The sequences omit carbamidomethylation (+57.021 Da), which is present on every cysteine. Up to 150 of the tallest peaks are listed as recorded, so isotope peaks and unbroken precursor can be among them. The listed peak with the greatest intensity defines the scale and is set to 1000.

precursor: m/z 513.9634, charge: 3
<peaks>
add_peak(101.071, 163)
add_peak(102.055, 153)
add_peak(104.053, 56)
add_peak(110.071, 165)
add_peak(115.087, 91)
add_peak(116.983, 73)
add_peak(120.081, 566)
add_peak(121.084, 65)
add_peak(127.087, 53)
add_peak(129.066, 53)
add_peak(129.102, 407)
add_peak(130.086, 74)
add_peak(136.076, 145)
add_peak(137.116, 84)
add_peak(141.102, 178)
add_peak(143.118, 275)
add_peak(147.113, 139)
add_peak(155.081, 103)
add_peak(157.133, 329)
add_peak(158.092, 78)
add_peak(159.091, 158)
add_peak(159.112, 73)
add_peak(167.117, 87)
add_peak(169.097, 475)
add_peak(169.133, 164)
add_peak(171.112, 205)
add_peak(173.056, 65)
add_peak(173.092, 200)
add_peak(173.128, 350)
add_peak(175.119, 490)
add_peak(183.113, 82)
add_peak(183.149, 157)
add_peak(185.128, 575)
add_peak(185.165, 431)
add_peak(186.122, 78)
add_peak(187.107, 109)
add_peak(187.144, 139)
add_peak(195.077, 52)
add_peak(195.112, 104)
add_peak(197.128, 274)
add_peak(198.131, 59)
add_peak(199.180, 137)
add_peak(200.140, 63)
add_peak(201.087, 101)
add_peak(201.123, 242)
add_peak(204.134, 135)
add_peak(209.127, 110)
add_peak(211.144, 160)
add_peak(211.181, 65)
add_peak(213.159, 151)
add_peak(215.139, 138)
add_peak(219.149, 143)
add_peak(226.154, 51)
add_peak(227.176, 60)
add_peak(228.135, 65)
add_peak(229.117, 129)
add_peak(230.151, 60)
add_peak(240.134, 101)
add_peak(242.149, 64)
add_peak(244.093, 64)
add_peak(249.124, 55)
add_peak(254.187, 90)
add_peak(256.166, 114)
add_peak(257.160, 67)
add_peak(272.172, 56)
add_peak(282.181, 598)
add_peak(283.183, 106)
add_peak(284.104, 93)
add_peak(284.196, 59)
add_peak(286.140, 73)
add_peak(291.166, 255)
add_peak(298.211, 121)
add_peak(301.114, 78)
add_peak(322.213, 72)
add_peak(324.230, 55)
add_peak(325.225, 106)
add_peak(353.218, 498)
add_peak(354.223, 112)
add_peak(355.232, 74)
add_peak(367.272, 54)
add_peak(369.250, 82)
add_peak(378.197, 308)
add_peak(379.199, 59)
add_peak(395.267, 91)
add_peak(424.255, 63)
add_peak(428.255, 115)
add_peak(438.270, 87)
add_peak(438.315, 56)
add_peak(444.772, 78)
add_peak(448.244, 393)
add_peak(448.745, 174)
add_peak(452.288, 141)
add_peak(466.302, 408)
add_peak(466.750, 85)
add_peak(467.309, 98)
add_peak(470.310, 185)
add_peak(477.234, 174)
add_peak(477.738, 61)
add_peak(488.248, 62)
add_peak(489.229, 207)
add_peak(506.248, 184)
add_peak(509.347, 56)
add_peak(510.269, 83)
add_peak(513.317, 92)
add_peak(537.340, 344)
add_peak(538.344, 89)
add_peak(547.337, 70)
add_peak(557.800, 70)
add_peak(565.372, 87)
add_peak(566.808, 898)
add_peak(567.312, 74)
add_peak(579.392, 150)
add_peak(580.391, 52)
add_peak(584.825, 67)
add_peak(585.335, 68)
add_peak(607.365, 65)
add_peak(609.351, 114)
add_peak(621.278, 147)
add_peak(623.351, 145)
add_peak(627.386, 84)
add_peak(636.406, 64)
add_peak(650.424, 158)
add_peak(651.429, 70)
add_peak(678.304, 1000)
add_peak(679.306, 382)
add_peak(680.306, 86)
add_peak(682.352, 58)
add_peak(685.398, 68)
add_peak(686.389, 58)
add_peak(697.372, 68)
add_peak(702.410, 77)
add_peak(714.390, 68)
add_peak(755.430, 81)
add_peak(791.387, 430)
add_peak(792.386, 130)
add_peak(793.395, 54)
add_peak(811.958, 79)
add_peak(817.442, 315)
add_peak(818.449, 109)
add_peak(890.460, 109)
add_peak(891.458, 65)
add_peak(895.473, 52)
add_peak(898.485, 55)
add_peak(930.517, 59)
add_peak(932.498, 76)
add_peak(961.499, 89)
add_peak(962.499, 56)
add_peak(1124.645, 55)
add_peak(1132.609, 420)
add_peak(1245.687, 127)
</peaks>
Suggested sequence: LALPAIAVIGDQSSGK (0.99)
Modified residues: none | Molecular formula: C68H118N18O22 | Mass error: +1.0 ppm | Explained intensity: 38% | Neutral mass: 1538.868 Da | Residues the ladder does not order: L1-A2, D11-Q12
What each peak is: 101.071 is imm(Q), 129.102 is y1-H2O, 130.086 is y1-NH3, 147.113 is y1, 157.133 is a2, 167.117 is b2-H2O, 185.128 is b2, 186.122 is y2-H2O, 187.107 is y2-NH3, 204.134 is y2, 256.166 is internal AIA, 282.181 is internal ALP, 283.183 is internal ALP 13C, 284.196 is internal IAV, 286.140 is internal IGD, 291.166 is y3, 298.211 is b3, 301.114 is internal GDQ, 353.218 is internal ALPA, 354.223 is internal ALPA 13C, 355.232 is internal AIAV, 367.272 is a4, 378.197 is y4, 379.199 is y4 13C, 395.267 is b4, 452.288 is internal PAIAV, 466.302 is b5, 467.309 is b5 13C, 488.248 is y5-H2O, 489.229 is y5-NH3, 565.372 is internal PAIAVI, 579.392 is b6, 580.391 is b6 13C, 621.278 is y6, 650.424 is b7, 651.429 is b7 13C, 678.304 is y7, 679.306 is y7 13C, 680.306 is y7 13C2, 791.387 is y8, 792.386 is y8 13C, 793.395 is y8 13C2, 890.460 is y9, 891.458 is y9 13C, 961.499 is y10, 962.499 is y10 13C

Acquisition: Organism: Homo sapiens. Sample conditions: material: breast tumour tissue (FFPE) spiked with super-SILAC mix. Frag. method: HCD.